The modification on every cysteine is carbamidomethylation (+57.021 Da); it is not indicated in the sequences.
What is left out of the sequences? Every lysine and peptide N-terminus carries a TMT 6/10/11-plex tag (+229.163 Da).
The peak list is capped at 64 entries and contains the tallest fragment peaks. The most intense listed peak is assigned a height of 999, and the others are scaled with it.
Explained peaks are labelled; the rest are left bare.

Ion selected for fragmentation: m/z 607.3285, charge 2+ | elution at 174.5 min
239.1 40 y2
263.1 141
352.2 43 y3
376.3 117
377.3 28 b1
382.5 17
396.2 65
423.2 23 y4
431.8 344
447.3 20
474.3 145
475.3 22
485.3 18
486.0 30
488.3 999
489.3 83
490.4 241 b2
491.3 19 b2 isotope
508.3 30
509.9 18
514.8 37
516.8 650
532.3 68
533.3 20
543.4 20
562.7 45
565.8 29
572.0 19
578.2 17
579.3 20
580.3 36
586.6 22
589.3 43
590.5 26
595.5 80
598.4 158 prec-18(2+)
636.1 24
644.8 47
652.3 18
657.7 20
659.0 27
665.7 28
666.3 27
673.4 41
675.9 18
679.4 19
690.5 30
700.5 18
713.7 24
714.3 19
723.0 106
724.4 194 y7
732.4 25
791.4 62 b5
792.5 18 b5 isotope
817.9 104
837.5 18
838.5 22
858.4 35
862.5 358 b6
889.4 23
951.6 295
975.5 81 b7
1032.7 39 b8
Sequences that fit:
1. FLPGM[Oxidation]AIGY [very strong, 98%]
Modifications: oxidation on M5
Elemental formula: C55[13C]4H89N10[15N]O14S
Precursor error: +0.7 ppm
Explained intensity: 24%
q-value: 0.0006
From protein: Spermidine synthase (SRM, P19623)
Location: 136-144
Protein's organism: Homo sapiens
Measured neutral mass: 1212.642 Da
Order taken from the database: P3-M5

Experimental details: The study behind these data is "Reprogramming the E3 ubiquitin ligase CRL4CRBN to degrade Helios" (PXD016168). Sample source (organism): Homo sapiens. The enzyme used for digestion was trypsin. Which instrument and fragmentation? Orbitrap Fusion Lumos and CID. The fragment scans are low resolution (about ±0.5 m/z).